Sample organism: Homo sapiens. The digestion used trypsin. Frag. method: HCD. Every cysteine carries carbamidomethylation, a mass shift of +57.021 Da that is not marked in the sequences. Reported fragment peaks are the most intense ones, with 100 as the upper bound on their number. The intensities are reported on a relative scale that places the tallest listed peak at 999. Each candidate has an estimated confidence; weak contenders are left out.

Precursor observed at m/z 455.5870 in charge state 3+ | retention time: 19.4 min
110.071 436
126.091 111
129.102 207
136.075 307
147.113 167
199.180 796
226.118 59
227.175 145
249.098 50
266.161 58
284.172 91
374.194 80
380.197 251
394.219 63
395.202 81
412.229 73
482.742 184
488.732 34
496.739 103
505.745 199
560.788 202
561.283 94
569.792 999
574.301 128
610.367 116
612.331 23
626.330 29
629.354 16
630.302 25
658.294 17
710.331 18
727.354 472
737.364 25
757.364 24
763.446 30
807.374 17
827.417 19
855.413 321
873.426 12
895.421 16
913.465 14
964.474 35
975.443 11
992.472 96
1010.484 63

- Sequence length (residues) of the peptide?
  11 residues long.

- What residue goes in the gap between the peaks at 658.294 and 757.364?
  A gap of 99.070 fits valine (V), residue mass 99.068.

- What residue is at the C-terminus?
  Lysine, written K.

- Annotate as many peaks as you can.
  y1: 147.11
y2: 284.17
y3: 412.23
y5: 658.29
y6: 757.36
y7: 913.47
y9++: 569.79
y9+++: 380.20
y10++: 626.33
b2: 227.18
y1-H2O: 129.10
y2-H2O: 266.16
y3-H2O: 394.22
y3-NH3: 395.20
y9-H2O++: 560.79
y9-NH3++: 561.28
a2: 199.18
internal-PQ: 226.12
internal-PQRVM: 612.33
internal-PQRVMD: 727.35
imm. H: 110.07

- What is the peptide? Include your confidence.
  LIPQRVMDQHK (99%)